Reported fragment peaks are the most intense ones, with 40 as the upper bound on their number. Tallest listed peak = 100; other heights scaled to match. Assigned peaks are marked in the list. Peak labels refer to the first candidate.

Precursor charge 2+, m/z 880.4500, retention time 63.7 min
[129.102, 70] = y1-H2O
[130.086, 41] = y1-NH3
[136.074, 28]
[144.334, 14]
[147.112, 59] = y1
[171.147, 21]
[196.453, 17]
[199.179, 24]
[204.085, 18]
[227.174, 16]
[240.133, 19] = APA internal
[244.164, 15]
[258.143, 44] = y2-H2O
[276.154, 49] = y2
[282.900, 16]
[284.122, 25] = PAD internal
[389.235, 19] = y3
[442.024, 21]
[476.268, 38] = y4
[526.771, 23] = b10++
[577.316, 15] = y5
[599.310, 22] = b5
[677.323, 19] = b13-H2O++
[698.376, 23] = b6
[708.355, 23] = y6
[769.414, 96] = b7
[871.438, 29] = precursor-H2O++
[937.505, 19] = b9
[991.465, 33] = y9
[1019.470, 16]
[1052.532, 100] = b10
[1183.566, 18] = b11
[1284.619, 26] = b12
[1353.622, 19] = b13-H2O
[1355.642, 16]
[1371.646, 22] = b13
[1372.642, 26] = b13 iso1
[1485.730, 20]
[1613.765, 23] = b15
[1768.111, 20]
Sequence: LAREEVAPADMTSLEK (prob. 99%)
Chemical formula: C74H126N20O27S | Calculated monoisotopic mass: 1758.8822 Da | Precursor mass error: +1.8 ppm | Share of listed intensity explained: 77% | Backbone bonds with an ion: 10 of 15 | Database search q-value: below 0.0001 | Source protein: Periplakin (PPL, A0A671V0I1) | Location: 635-650 | Taxon: Sparus aurata | Stretches of unproven order: L1-E5, P8-A9

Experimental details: Species: Sparus aurata. The sample: material: skin mucus; treatment: hypoxia. Protein digestion was performed with trypsin. These spectra were measured on Q Exactive.